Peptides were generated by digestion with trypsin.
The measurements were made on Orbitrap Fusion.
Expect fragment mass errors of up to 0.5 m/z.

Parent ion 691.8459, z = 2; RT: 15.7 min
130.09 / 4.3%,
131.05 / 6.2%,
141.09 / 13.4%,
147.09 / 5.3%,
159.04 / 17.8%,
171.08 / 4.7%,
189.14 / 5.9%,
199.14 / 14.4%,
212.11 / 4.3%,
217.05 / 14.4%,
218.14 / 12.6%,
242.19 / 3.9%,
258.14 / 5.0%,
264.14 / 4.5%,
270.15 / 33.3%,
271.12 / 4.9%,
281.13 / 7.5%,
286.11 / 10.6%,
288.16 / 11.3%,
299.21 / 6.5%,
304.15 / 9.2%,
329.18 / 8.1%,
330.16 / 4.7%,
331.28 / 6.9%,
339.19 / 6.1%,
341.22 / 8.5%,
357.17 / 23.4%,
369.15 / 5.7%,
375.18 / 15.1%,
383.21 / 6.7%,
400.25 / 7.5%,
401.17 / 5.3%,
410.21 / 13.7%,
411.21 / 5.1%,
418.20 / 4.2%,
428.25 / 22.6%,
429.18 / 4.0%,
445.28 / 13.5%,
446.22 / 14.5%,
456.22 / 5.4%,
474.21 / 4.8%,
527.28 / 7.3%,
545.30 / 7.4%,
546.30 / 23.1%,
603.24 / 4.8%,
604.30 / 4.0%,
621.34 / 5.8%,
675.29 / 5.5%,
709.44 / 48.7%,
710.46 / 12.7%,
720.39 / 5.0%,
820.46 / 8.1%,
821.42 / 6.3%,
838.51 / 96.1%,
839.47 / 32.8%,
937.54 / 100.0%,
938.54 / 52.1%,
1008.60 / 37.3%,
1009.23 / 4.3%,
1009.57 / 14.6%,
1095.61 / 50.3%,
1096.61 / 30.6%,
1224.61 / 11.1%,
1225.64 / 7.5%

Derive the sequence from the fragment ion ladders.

The precursor at m/z 691.8459 with charge 2+ has a neutral mass of 1381.677 Da.

Reading from the C-terminal end, the y series starts at water plus a proton (19.018):
y1 147.09: +128.07 = K/Q
y2 218.14: +71.05 = A
y3 331.28: +113.14 = L/I
y4 445.28: +114.00 = N
y5 546.30: +101.02 = T
y6 709.44: +163.14 = Y
y7 838.51: +129.07 = E
y8 937.54: +99.03 = V
y9 1008.60: +71.06 = A
y10 1095.61: +87.01 = S
y11 1224.61: +129.00 = E
Going from the last y ion to the whole peptide (MH+): 158.07 = possibly A + S, or G + T (order not shown)

b series, read from the N-terminus, starting from a proton (1.007):
b2 159.04: +158.03 = possibly A + S, or G + T (order not shown)
b3 288.16: +129.12 = E
b4 375.18: +87.02 = S
b5 446.22: +71.04 = A
b6 545.30: +99.08 = V

Combined: <158.03>ESAVEYTNLA(K/Q). These steps give only the mass of each gap. I and L are not distinguished.

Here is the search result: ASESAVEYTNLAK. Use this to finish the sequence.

AS weighs 158.069, for the gap of 158.03.
Calculated mass 1381.673 Da; observed 1381.677 Da.

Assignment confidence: 0.99
Peak annotations: 130.09 -> y1-NH3; 131.05 -> a2; 141.09 -> b2-H2O; 147.09 -> y1; 159.04 -> b2; 218.14 -> y2; 270.15 -> b3-H2O; 288.16 -> b3; 331.28 -> y3; 357.17 -> b4-H2O; 375.18 -> b4; 418.20 -> a5; 428.25 -> b5-H2O or y4-NH3; 445.28 -> y4; 446.22 -> b5; 527.28 -> b6-H2O; 545.30 -> b6; 546.30 -> y5; 709.44 -> y6; 710.46 -> y6 13C; 820.46 -> y7-H2O; 838.51 -> y7; 839.47 -> y7 13C; 937.54 -> y8; 1008.60 -> y9; 1095.61 -> y10; 1096.61 -> y10 13C; 1224.61 -> y11; 1225.64 -> y11 13C